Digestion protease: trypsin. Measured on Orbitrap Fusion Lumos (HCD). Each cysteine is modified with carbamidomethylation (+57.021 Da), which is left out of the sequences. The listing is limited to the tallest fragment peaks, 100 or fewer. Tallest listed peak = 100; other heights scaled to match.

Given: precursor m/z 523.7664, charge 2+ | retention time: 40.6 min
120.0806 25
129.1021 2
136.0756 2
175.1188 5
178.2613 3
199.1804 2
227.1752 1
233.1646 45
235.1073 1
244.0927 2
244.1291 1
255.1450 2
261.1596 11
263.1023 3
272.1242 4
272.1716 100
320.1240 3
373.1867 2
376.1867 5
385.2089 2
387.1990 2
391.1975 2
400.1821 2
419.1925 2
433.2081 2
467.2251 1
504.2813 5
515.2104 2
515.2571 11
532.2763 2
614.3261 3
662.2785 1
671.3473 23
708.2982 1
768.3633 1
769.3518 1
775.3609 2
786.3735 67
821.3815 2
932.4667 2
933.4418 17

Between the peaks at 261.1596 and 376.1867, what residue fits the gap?
With a residue mass of 115.0269, aspartate (D) matches the gap of 115.0271.

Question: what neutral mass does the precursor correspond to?
1045.518 Da = 2 × (m/z − 1.00728).

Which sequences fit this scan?
#1 LFDGVQDPR	99%

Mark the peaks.
ion	m/z
y1	175.12
y2	272.17
y3	387.20
y4	515.26
y5	614.33
y6	671.35
y7	786.37
y8	933.44
y8²⁺	467.23
b2	261.16
b3	376.19
b4	433.21
b5	532.28
b7	775.36
y2-NH3	255.15
y7-H2O	768.36
y7-NH3	769.35
a2	233.16
a5	504.28
internal FD-CO	235.11
internal QD	244.09
internal FD	263.10
internal DGV	272.12
internal FDG	320.12
internal DGVQ	400.18
internal FDGV	419.19
imm(F)	120.08

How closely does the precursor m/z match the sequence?
The error is -1.0 ppm relative to the theoretical m/z of 523.7669.

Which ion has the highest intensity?
The signal at m/z 272.1716 is annotated y2: the last 2 residues (PR), charge 1+.

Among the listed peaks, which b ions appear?
b2, b3, b4, b5 and b7.